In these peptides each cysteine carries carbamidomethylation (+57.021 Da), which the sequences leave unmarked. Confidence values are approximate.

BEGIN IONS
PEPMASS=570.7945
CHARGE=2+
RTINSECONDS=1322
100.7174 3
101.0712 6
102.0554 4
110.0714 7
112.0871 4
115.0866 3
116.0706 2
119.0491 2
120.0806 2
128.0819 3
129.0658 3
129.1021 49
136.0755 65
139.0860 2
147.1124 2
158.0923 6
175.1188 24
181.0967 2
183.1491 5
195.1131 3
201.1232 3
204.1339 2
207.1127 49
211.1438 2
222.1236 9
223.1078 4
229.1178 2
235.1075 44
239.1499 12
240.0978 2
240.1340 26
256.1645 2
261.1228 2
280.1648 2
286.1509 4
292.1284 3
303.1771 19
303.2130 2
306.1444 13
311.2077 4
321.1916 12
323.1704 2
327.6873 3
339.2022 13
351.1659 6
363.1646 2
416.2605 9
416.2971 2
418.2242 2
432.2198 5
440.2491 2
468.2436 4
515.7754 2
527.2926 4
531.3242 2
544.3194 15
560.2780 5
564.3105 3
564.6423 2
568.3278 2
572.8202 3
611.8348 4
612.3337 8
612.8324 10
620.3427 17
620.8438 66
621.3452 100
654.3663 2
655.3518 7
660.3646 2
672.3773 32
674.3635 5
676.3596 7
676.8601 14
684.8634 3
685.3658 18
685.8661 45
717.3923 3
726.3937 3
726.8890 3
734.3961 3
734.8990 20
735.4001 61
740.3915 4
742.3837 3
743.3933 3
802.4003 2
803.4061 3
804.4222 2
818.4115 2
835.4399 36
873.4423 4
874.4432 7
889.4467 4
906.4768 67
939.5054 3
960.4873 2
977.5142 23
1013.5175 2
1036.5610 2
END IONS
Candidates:
#1 YAAYQQLQR 99%
Elemental formula: C51H77N15O15
Theoretical neutral mass: 1139.5724 Da
Measured neutral mass: 1139.574 Da
Order not fixed by the main ion series: none
Fragment assignments:
mz,ion
175.1188,y1
303.1771,y2
416.2605,y3
544.3194,y4
672.3773,y5
835.4399,y6
418.2242,y6^2+
906.4768,y7
977.5142,y8
235.1075,b2
306.1444,b3
158.0923,y1-NH3
286.1509,y2-NH3
527.2926,y4-NH3
655.3518,y5-NH3
818.4115,y6-NH3
889.4467,y7-NH3
960.4873,y8-NH3
207.1127,a2
363.1646,internal AYQ
101.0712,imm(Q)
112.0871,imm(R-NH3)
136.0755,imm(Y)

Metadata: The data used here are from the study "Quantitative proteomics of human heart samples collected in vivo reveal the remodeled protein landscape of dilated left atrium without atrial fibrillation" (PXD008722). In terms of species, the sample is from Homo sapiens. Sample conditions: material: right atrium biopsy; clinical group: mitral valve regurgitation; fraction: 11. Protease used: trypsin. The fragmentation method was HCD, and the measurements were made on Q Exactive.